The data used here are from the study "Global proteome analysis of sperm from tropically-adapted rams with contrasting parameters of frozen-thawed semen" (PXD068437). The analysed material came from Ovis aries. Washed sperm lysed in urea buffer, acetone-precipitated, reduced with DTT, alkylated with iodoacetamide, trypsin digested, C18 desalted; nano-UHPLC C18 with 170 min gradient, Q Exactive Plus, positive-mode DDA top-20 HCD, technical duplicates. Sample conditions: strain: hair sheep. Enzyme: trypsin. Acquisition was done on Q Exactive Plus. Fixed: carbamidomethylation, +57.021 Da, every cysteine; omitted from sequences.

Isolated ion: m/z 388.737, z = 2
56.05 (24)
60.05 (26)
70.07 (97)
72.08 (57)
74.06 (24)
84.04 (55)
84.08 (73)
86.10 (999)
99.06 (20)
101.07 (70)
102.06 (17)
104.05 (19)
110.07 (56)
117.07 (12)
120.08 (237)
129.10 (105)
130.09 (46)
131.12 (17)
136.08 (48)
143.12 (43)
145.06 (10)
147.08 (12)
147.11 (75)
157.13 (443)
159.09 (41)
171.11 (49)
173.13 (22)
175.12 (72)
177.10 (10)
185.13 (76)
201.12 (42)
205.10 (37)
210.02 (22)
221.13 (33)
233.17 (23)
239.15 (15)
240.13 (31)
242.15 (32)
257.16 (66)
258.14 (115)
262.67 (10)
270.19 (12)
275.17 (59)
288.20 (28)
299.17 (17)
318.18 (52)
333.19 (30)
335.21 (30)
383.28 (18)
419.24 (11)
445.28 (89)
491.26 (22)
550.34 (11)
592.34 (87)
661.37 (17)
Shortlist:
#1 ALFGLQK, probability 90%
Modified residues: none
Monoisotopic mass: 775.4592 Da
Share of listed intensity explained: 75%
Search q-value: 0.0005
Protein: EGF like repeats and discoidin domains 3 (EDIL3, A0AC11CAJ0)
Precursor neutral mass: 775.459 Da
Fragment matches: imm Q-NH3 (84.04); imm K-NH3 (84.08); imm L/I (86.10); imm Q (101.07); imm F (120.08); y1-H2O (129.10); y1-NH3 (130.09); int. GL-CO (143.12); y1 (147.11); a2 (157.13); int. GL (171.11); int. FG-CO (177.10); b2 (185.13); int. FG (205.10); int. LQ (242.15); y2-H2O (257.16); y2-NH3 (258.14); y2 (275.17); int. GLQ (299.17); int. LFG (318.18); y4 (445.28); y5 (592.34)